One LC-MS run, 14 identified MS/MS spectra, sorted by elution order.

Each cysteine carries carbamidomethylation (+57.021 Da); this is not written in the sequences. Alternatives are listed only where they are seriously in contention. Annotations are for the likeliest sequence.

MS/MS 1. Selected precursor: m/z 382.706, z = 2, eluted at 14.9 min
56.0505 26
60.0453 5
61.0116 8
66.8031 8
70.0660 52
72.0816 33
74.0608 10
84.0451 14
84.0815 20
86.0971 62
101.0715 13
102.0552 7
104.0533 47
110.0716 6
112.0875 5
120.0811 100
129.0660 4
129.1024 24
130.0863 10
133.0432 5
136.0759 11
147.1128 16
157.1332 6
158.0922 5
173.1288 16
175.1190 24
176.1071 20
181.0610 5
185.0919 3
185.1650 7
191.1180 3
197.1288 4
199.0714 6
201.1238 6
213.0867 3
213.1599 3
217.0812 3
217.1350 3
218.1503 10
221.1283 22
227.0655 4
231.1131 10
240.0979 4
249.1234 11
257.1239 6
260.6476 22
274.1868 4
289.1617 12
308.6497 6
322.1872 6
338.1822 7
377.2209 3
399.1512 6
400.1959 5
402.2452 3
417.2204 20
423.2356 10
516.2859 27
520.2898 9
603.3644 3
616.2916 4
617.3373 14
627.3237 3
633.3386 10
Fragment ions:
175.1190	y1
289.1617	y3
417.2204	y4
516.2859	y5
617.3373	y6
249.1234	b2
158.0922	y1-NH3
400.1959	y4-NH3
231.1131	b2-H2O
221.1283	a2
72.0816	V immonium
74.0608	T immonium
84.0451	Q-NH3 immonium
101.0715	Q immonium
112.0875	R-NH3 immonium
120.0811	F immonium
Suggested sequence: FTVQGGR
Probability: 99%
PTMs: none | Explained intensity: 38% | Backbone bonds with an ion: 5 of 6

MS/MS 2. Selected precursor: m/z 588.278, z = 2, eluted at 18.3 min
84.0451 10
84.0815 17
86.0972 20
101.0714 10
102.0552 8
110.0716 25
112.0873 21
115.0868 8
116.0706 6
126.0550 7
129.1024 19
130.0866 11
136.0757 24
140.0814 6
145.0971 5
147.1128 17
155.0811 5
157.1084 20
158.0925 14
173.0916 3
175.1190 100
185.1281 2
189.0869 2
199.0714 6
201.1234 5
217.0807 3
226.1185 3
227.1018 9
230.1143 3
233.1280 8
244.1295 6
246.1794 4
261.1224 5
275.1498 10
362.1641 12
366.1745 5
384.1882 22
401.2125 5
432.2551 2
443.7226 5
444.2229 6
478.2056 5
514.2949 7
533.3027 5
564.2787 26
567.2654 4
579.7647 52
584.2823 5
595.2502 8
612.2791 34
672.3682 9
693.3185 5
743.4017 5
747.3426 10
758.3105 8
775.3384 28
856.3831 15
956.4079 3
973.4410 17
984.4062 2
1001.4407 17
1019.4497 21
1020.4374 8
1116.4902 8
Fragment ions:
175.1190	y1
401.2125	y3
564.2787	y4
693.3185	y5
856.3831	y6
1019.4497	y7
612.2791	b4
775.3384	b5
1001.4407	b7
157.1084	y1-H2O
158.0925	y1-NH3
384.1882	y3-NH3
595.2502	b4-NH3
758.3105	b5-NH3
984.4062	b7-NH3
584.2823	a4
747.3426	a5
973.4410	a7
579.7647	precursor-NH3²⁺
227.1018	int PE
233.1280	int YP-CO
261.1224	int YP
84.0451	E-H2O immonium
102.0552	E immonium
112.0873	R-NH3 immonium
136.0757	Y immonium
Suggested sequence: RYYEYPER
Probability: 99%
PTMs: none | Explained intensity: 63% | Backbone bonds with an ion: 6 of 7

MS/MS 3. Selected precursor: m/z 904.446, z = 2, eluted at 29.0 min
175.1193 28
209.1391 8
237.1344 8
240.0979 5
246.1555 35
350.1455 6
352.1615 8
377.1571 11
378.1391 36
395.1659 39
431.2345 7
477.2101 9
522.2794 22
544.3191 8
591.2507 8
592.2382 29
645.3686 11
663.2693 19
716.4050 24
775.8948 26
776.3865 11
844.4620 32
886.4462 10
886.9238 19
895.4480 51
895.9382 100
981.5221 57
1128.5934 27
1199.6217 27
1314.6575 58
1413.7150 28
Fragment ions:
175.1193	y1
246.1555	y2
431.2345	y4
544.3191	y5
645.3686	y6
716.4050	y7
844.4620	y8
981.5221	y9
1128.5934	y10
1199.6217	y11
1314.6575	y12
1413.7150	y13
775.8948	y14²⁺
395.1659	b3
240.0979	b2-H2O
377.1571	b3-H2O
378.1391	b3-NH3
477.2101	b4-NH3
591.2507	b5-H2O
592.2382	b5-NH3
663.2693	b6-NH3
895.4480	precursor-H2O²⁺
895.9382	precursor-NH3²⁺
209.1391	int HV-CO
237.1344	int HV
352.1615	int HVD
Suggested sequence: QEHVDAFHQATLANAR
Probability: 99%
PTMs: none | Explained intensity: 91% | Backbone bonds with an ion: 13 of 15

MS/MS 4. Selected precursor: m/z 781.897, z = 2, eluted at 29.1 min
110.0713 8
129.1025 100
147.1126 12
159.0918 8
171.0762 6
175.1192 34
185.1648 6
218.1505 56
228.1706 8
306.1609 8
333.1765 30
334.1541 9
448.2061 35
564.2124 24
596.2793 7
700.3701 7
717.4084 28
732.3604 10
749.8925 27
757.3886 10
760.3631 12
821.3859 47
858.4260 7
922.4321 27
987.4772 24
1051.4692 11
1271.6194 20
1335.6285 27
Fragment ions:
175.1192	y1
821.3859	y7
922.4321	y8
1051.4692	y9
1335.6285	y12
732.3604	y13²⁺
228.1706	b2
757.3886	y7-CH4SO
987.4772	y9-CH4SO
1271.6194	y12-CH4SO
749.8925	precursor-CH4SO²⁺
Suggested sequence: VKGNLETPSLSM(ox)DR
Probability: 90%
PTMs: oxidation on M12 | Explained intensity: 40% | Backbone bonds with an ion: 6 of 13

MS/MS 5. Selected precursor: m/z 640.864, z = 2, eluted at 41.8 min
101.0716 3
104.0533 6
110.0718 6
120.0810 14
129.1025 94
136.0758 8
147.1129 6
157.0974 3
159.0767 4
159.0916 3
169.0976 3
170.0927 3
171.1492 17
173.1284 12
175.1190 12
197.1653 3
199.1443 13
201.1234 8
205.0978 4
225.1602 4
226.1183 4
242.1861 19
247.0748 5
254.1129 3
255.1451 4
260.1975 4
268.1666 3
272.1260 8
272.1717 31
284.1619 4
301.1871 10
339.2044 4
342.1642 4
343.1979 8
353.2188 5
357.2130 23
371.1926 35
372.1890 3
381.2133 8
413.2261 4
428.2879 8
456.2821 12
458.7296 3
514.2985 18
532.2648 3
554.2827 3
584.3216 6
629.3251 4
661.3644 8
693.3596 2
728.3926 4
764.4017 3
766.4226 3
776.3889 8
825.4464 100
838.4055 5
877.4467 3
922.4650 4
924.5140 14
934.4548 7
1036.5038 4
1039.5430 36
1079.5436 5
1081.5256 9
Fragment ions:
175.1190	y1
272.1717	y2
514.2985	y4
629.3251	y5
728.3926	y6
825.4464	y7
413.2261	y7²⁺
924.5140	y8
1039.5430	y9
584.3216	y10²⁺
242.1861	b2
357.2130	b3
456.2821	b4
255.1451	y2-NH3
225.1602	b2-NH3
339.2044	b3-H2O
268.1666	b5-H2O²⁺
428.2879	a4
343.1979	int KDV
554.2827	int PVDIE
Suggested sequence: LKDVPVDIEPR
Probability: 99%
PTMs: none | Explained intensity: 46% | Backbone bonds with an ion: 9 of 10
Probable co-eluting peptide: VVFGTDGSASAIR, 2+, precursor 640.34. Ions: b2 199.1443, y7 661.3644, y8 776.3889, y10 934.4548, y11 1081.5256

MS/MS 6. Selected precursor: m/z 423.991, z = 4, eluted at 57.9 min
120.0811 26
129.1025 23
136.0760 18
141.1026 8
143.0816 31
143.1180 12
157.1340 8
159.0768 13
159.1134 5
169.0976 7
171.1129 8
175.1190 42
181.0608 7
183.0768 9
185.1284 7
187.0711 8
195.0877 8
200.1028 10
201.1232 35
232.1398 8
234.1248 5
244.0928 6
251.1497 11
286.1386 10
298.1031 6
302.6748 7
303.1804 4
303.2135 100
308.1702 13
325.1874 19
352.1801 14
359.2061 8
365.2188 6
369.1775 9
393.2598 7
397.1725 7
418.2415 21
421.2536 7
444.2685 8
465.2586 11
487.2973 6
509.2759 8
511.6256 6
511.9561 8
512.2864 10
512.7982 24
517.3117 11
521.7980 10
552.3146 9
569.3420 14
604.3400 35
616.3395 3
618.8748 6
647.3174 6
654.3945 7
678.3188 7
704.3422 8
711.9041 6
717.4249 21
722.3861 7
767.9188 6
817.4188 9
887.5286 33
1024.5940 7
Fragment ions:
175.1190	y1
303.2135	y2
418.2415	y3
517.3117	y4
604.3400	y5
302.6748	y5²⁺
717.4249	y6
887.5286	y8
444.2685	y8²⁺
1024.5940	y9
512.7982	y9²⁺
569.3420	y10²⁺
618.8748	y11²⁺
654.3945	y12²⁺
711.9041	y13²⁺
143.0816	b2
143.1180	int AV-CO
159.0768	int DA-CO
171.1129	int AV
187.0711	int DA
195.0877	int HG
200.1028	int AQ
201.1232	int LS
244.0928	int QD
251.1497	int LH
286.1386	int DAV
308.1702	int LHG
421.2536	int AVLH
Suggested sequence: AAQDAVLHGLLSVDKR
Probability: 99%
PTMs: none | Explained intensity: 61% | Backbone bonds with an ion: 13 of 15

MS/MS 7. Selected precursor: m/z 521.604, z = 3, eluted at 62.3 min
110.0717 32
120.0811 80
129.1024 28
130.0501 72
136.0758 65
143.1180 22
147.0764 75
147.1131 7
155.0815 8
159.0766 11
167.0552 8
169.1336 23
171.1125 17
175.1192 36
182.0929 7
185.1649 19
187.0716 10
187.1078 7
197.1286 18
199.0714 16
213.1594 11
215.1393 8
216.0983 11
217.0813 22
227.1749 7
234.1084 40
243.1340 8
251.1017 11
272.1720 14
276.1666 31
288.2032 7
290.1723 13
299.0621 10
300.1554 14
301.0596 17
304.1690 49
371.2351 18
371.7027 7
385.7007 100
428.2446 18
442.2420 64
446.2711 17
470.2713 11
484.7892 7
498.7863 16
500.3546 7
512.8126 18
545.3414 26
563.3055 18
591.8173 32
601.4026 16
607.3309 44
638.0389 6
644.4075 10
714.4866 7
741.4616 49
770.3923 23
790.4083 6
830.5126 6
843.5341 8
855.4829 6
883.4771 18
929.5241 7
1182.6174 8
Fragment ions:
147.0764	y1
234.1084	y2
470.2713	b4
607.3309	b5
304.1690	b5²⁺
770.3923	b6
385.7007	b6²⁺
883.4771	b7
442.2420	b7²⁺
498.7863	b8²⁺
563.3055	b9²⁺
1182.6174	b10
591.8173	b10²⁺
130.0501	y1-NH3
216.0983	y2-H2O
217.0813	y2-NH3
855.4829	a7
159.0766	int EG-CO
187.0716	int EG
215.1393	int IE-CO
227.1749	int LL
243.1340	int IE
300.1554	int LEG
110.0717	H immonium
120.0811	F immonium
136.0758	Y immonium
Suggested sequence: RIEAHYLLEGFSQ
Probability: 99%
PTMs: none | Explained intensity: 60% | Backbone bonds with an ion: 9 of 12

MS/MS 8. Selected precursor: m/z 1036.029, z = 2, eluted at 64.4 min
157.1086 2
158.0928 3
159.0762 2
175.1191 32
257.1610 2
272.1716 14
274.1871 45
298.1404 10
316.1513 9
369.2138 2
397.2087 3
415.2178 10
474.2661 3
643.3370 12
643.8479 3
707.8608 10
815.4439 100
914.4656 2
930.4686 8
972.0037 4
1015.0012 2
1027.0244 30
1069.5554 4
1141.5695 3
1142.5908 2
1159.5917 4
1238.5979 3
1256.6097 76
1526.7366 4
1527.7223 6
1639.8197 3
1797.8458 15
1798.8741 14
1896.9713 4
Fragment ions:
175.1191	y1
274.1871	y2
474.2661	y4
815.4439	y7
930.4686	y8
643.3370	y11²⁺
707.8608	y12²⁺
316.1513	b3
415.2178	b4
1256.6097	b11
157.1086	y1-H2O
158.0928	y1-NH3
257.1610	y2-NH3
1069.5554	y9-NH3
1526.7366	y13-NH3
1639.8197	y14-NH3
298.1404	b3-H2O
397.2087	b4-H2O
1238.5979	b11-H2O
1027.0244	precursor-H2O²⁺
Suggested sequence: ESVVIEEAQRDPLMAEVR
Probability: 99%
PTMs: none | Explained intensity: 83% | Backbone bonds with an ion: 9 of 17

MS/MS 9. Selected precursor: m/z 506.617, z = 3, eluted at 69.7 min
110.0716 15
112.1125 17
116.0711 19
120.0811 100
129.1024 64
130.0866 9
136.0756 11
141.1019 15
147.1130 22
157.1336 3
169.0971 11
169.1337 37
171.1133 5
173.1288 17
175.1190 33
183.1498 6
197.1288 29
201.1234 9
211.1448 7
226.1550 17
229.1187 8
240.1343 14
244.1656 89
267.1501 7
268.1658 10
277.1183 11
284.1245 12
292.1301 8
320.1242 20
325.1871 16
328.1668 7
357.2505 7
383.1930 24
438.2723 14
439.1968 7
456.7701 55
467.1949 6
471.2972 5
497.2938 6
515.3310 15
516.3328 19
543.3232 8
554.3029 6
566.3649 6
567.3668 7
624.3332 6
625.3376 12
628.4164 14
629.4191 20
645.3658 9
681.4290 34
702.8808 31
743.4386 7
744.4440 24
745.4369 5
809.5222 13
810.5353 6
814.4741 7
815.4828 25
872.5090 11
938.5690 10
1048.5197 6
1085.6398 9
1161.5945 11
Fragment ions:
147.1130	y1
244.1656	y2
357.2505	y3
471.2972	y4
681.4290	y6
809.5222	y7
938.5690	y8
1085.6398	y9
543.3232	y9²⁺
645.3658	y11²⁺
702.8808	y12²⁺
229.1187	b2
1161.5945	b10
129.1024	y1-H2O
130.0866	y1-NH3
226.1550	y2-H2O
201.1234	a2
320.1242	int DGF
325.1871	int PLN
438.2723	int PLNL
467.1949	int DGFF
120.0811	F immonium
Suggested sequence: IDGFFEKPLNLPK
Probability: 99%
PTMs: none | Explained intensity: 47% | Backbone bonds with an ion: 10 of 12

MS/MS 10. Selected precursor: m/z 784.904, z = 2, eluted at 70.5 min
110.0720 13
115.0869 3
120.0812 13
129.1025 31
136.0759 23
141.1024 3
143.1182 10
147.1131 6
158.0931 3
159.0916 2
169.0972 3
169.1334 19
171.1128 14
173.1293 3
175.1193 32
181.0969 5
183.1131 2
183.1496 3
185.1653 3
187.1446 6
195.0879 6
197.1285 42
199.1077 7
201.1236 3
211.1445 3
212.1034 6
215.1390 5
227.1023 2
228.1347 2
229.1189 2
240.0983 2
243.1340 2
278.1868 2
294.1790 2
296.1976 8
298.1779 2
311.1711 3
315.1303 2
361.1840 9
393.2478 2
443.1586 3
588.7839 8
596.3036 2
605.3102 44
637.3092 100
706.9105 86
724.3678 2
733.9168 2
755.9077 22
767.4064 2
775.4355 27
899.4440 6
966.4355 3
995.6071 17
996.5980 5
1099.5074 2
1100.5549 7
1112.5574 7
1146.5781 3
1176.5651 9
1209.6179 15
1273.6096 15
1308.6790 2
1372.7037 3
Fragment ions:
175.1193	y1
361.1840	y3
1176.5651	y10
588.7839	y10²⁺
1273.6096	y11
637.3092	y11²⁺
197.1285	b2
296.1976	b3
393.2478	b4
158.0931	y1-NH3
1112.5574	y10-CH4SO
1209.6179	y11-CH4SO
605.3102	y11-CH4SO²⁺
1308.6790	y12-CH4SO
278.1868	b3-H2O
169.1334	a2
Suggested sequence: VPVPPLLM(ox)ETDADR
Probability: 90%
PTMs: oxidation on M8 | Explained intensity: 45% | Backbone bonds with an ion: 5 of 13

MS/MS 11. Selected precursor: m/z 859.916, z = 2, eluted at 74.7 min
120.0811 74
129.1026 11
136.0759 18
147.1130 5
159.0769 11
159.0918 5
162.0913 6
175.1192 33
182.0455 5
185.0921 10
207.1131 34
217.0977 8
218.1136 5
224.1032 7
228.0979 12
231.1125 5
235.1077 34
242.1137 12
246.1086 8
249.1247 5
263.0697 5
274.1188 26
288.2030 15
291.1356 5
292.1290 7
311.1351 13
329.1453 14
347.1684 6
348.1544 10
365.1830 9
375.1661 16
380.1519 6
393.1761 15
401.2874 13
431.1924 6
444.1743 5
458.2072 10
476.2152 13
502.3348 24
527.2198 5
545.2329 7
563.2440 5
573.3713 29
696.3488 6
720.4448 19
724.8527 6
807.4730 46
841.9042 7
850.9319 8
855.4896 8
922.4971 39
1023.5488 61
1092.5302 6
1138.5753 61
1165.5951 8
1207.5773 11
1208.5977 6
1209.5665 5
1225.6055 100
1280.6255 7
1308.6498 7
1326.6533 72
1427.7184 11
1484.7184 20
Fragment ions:
175.1192	y1
288.2030	y2
401.2874	y3
502.3348	y4
573.3713	y5
720.4448	y6
807.4730	y7
922.4971	y8
1023.5488	y9
1138.5753	y10
1225.6055	y11
1326.6533	y12
1484.7184	y14
235.1077	b2
292.1290	b3
393.1761	b4
1308.6498	y12-H2O
217.0977	b2-H2O
274.1188	b3-H2O
375.1661	b4-H2O
476.2152	b5-H2O
563.2440	b6-H2O
207.1131	a2
365.1830	a4
159.0769	int GT
228.0979	int SGT-H2O
246.1086	int SGT
120.0811	F immonium
Suggested sequence: FSGTTSDTDSFATLLR
Probability: 99%
PTMs: none | Explained intensity: 74% | Backbone bonds with an ion: 14 of 15

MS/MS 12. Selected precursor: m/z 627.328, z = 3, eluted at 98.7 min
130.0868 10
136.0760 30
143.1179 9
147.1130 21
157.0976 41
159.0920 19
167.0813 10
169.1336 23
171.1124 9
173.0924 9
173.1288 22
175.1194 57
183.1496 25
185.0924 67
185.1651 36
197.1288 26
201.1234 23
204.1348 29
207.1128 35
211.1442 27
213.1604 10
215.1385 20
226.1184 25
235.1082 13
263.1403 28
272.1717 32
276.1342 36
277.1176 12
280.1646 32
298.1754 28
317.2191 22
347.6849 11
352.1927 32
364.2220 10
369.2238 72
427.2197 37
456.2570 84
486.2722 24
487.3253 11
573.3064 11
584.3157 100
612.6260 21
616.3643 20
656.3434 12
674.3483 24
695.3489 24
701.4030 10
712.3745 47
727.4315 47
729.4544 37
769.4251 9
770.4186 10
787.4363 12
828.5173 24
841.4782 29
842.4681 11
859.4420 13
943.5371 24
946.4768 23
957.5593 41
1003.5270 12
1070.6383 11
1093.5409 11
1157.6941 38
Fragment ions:
175.1194	y1
272.1717	y2
369.2238	y3
456.2570	y4
584.3157	y5
712.3745	y6
859.4420	y7
946.4768	y8
1093.5409	y9
185.0924	b2
298.1754	b3
573.3064	b5
674.3483	b6
787.4363	b7
695.3489	y6-NH3
347.6849	y6-H2O²⁺
167.0813	b2-H2O
280.1646	b3-H2O
656.3434	b6-H2O
769.4251	b7-H2O
1003.5270	b9-H2O
157.0976	a2
183.1496	int PL-CO
197.1288	int TI-H2O
207.1128	int FS-CO
211.1442	int PL
215.1385	int TI
235.1082	int FS
276.1342	int FQ
486.2722	int PLFQ
Suggested sequence: SPLFQTIFSFQQSPPR
Probability: 99%
PTMs: none | Explained intensity: 56% | Backbone bonds with an ion: 13 of 15

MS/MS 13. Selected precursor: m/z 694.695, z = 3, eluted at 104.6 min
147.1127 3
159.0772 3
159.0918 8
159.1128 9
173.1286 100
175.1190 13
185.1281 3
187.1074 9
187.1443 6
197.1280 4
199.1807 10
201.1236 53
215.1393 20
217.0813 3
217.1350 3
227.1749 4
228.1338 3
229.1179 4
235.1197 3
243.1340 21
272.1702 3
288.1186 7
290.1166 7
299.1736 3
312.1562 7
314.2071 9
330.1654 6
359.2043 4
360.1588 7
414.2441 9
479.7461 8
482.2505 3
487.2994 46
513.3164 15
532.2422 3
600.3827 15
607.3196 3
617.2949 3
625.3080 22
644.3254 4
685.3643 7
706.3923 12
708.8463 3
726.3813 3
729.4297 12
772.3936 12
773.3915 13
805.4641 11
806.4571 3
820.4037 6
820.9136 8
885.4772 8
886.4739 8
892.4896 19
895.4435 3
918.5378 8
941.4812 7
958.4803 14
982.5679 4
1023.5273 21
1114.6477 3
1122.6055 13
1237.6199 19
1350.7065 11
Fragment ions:
147.1127	y1
487.2994	y4
600.3827	y5
729.4297	y6
892.4896	y7
1023.5273	y8
1122.6055	y9
1237.6199	y10
1350.7065	y11
820.4037	y14²⁺
941.4812	y16²⁺
201.1236	b2
314.2071	b3
173.1286	a2
159.0772	int SA
199.1807	int IL-CO
215.1393	int LE-CO
217.0813	int ES
227.1749	int IL
229.1179	int LD
243.1340	int LE
288.1186	int ESA
290.1166	int SAM
312.1562	int LES-H2O
330.1654	int LES
360.1588	int MLD
Suggested sequence: SILESAMLDVMYEIPSRK
Probability: 99%
PTMs: none | Explained intensity: 63% | Backbone bonds with an ion: 12 of 17
Probable co-eluting peptide: VLHEQVVLLTILSEELPHVPHSER, 4+, precursor 694.39. Ions: y1 175.1190, b5 607.3196, y5 625.3080, b6 706.3923, b8 918.5378, y8 958.4803

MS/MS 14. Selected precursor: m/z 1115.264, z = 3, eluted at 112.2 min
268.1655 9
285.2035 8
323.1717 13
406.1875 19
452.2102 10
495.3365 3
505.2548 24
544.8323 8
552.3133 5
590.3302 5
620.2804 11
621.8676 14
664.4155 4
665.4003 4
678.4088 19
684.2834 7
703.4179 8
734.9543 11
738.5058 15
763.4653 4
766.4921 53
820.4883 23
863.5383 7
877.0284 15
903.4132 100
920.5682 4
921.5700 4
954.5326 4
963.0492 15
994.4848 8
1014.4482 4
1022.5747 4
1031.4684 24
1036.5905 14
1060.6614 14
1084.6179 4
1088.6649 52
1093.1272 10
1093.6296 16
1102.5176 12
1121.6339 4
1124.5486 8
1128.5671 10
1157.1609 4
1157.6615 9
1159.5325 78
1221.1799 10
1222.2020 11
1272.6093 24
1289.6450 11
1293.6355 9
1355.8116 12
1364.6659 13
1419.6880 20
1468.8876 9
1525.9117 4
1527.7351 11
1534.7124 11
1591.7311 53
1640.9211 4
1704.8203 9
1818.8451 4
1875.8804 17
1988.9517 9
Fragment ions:
406.1875	y3
505.2548	y4
620.2804	y5
903.4132	y7
452.2102	y7²⁺
1031.4684	y8
1102.5176	y9
1159.5325	y10
1272.6093	y11
1419.6880	y12
1534.7124	y13
1591.7311	y14
1704.8203	y15
1818.8451	y16
1875.8804	y17
1988.9517	y18
1128.5671	y21²⁺
1289.6450	y25²⁺
285.2035	b2
495.3365	b4
766.4921	b7
863.5383	b8
920.5682	b9
1088.6649	b11
544.8323	b11²⁺
621.8676	b13²⁺
1355.8116	b14
678.4088	b14²⁺
1468.8876	b15
734.9543	b15²⁺
1525.9117	b16
763.4653	b16²⁺
820.4883	b17²⁺
877.0284	b18²⁺
963.0492	b20²⁺
1036.5905	b21²⁺
1093.1272	b22²⁺
1121.6339	b23²⁺
1157.1609	b24²⁺
1221.1799	b25²⁺
1014.4482	y8-NH3
954.5326	b20-NH3²⁺
1084.6179	b22-NH3²⁺
1060.6614	a11
268.1655	int LPG
323.1717	int PGPA
552.3133	int PGILGN
921.5700	b9 iso1
1093.6296	b22²⁺ iso1
1157.6615	b24²⁺ iso1
Suggested sequence: RKPLASLPGPAPGILGNIGDFLGAQPWDVCAR
Probability: 99%
PTMs: only the fixed ones | Explained intensity: 88% | Backbone bonds with an ion: 22 of 31

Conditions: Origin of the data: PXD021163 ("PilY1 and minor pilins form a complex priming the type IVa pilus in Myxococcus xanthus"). The analysed material came from Myxococcus xanthus DK 1622. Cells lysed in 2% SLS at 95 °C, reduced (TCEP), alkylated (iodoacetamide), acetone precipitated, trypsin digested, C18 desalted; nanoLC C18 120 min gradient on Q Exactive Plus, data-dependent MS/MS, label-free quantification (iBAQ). Conditions of this sample: strain: DK1622 derivative. The digesting enzyme was trypsin.